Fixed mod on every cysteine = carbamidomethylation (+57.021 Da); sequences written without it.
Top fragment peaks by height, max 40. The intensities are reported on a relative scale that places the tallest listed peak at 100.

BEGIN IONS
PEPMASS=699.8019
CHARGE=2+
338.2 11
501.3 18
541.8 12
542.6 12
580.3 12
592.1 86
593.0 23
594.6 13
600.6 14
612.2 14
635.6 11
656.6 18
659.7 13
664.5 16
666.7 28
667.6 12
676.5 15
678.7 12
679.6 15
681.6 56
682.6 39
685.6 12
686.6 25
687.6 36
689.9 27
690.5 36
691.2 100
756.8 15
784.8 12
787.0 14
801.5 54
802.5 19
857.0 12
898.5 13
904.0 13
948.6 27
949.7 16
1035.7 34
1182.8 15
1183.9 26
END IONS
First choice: SEFSFDNAYYR
Confidence: 99%
Formula: C64H83N15O21; Monoisotopic mass: 1397.5888 Da; Backbone bonds with an ion: 8 of 10; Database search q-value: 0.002; Precursor neutral mass: 1397.589 Da; Residues whose order the peaks leave open: N7-A8, Y10-R11
Peak labels: 691.2 prec-H2O^2, 592.1 y9^2, 801.5 y6, 1035.7 y8, 948.6 y7, 686.6 y5, 802.5 y6+i, 501.3 y3, 656.6 y10^2, 949.7 y7+i, 1182.8 y9, 898.5 b8, 580.3 b5-H2O, 338.2 y2

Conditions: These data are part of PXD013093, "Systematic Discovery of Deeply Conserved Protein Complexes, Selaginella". The sample was obtained from Selaginella moellendorffii. The proteins had been digested by trypsin. Data acquired on Orbitrap Fusion Lumos. Expect fragment mass errors of up to 0.5 m/z.